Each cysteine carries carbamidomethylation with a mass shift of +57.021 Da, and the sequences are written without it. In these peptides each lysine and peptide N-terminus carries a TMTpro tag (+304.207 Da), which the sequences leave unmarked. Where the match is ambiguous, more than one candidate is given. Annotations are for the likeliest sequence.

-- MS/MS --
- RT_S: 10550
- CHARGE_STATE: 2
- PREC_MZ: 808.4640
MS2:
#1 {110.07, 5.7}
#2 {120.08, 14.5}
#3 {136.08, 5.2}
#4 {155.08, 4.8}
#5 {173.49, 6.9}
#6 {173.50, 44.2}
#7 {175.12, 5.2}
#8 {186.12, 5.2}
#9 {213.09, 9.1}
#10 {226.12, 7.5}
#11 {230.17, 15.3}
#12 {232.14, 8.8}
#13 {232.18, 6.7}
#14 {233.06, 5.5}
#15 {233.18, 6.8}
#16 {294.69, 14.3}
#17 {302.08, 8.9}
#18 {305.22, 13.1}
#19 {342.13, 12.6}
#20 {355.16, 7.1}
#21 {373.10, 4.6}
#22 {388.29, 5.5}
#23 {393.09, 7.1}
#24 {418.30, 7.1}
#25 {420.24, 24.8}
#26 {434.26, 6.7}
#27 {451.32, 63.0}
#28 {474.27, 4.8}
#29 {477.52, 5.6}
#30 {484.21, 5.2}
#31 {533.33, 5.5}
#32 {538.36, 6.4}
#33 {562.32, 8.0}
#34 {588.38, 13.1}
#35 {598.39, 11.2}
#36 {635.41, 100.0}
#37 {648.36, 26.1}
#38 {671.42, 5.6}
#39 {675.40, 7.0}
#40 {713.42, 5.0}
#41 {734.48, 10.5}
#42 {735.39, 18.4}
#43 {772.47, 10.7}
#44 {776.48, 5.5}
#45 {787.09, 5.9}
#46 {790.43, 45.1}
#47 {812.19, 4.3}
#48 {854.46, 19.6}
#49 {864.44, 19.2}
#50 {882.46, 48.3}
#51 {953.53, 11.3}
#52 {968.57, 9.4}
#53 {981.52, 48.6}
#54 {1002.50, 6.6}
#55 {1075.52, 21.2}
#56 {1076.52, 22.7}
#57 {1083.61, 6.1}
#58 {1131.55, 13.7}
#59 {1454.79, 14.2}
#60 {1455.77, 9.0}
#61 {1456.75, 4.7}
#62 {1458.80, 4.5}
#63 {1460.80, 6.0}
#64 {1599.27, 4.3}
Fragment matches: 120.08 imm F; 305.22 cleaved tag; 420.24 b(1); 451.32 y(1); 533.33 b(2); 538.36 y(2); 635.41 y(3); 648.36 b(3); 734.48 y(4); 735.39 b(4); 854.46 a(5); 864.44 b(5)-H2O; 882.46 b(5); 953.53 a(6); 968.57 y(6); 981.52 b(6); 1083.61 y(7)
Suggested sequence: DIDSFVPSK
How sure: 99%
Modified residues: only the fixed ones; Chemical formula: C61[13C]14H120N12[15N]4O22; Bond coverage: 8 of 8; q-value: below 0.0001; From protein: Dihydrolipoyllysine-residue acetyltransferase component of pyruvate dehydrogenase complex, mitochondrial (Dlat, Q8BMF4); Species: Mus musculus; Measured neutral mass: 1614.913 Da

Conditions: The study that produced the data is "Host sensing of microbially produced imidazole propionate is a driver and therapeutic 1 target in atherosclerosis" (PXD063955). Species sampled: Mus musculus. Protein digestion was performed with trypsin. MS instrument: Orbitrap Fusion | fragmentation: HCD.